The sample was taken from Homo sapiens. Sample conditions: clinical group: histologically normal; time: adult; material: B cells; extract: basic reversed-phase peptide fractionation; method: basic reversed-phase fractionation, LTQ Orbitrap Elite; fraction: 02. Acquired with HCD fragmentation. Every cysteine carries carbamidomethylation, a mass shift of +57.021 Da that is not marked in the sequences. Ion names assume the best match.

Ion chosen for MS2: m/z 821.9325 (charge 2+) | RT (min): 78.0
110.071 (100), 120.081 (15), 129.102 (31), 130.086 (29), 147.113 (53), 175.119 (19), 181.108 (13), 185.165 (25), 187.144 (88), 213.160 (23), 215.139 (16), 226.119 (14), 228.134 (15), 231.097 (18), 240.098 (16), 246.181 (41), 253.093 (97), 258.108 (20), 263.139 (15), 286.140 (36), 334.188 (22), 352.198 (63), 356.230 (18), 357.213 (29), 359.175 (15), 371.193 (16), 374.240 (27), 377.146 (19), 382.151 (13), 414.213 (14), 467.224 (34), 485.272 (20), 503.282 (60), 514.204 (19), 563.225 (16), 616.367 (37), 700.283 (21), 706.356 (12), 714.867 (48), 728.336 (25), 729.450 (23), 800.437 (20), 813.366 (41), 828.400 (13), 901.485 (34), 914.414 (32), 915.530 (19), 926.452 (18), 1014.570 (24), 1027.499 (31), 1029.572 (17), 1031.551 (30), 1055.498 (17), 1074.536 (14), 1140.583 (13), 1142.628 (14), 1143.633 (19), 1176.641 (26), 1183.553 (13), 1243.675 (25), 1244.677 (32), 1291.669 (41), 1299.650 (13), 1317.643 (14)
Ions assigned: 147.113 is y1; 246.181 is y2; 374.240 is y3; 503.282 is y4; 616.367 is y5; 729.450 is y6; 915.530 is y7; 1029.572 is y8; 1176.641 is y9; 1291.669 is y10; 714.867 is y11(2+); 215.139 is b2; 352.198 is b3; 467.224 is b4; 728.336 is b6; 914.414 is b7; 1027.499 is b8; 1140.583 is b9; 129.102 is y1-H2O; 130.086 is y1-NH3; 356.230 is y3-H2O; 357.213 is y3-NH3; 485.272 is y4-H2O; 706.356 is y11-NH3(2+); 334.188 is b3-H2O; 187.144 is a2; 228.134 is int QV; 240.098 is int EQ-H2O; 253.093 is int HD; 258.108 is int EQ; 371.193 is int IEQ; 377.146 is int DFN; 414.213 is int NWL; 514.204 is int HDFN; 563.225 is int DFNW; 110.071 is immonium H; 120.081 is immonium F
Candidate peptides:
1. TIHDFNWLIEQVK (0.99)
Molecular formula: C77H115N19O21 | Theoretical neutral mass: 1641.8515 Da | Precursor error: -0.6 ppm | Bond coverage: 11 of 12 | Protein: Damage-control phosphatase ARMT1 (ARMT1, Q9H993) | Taxon: Homo sapiens | Order not shown by the fragments: T1-I2
Apparently also in the isolation window: DGIITQLTANLQQAR, 2+, precursor 821.45. Ions: 175.119 is y1; 286.140 is b3; 800.437 is y7; 901.485 is y8; 1014.570 is y9; 1142.628 is y10; 1243.675 is y11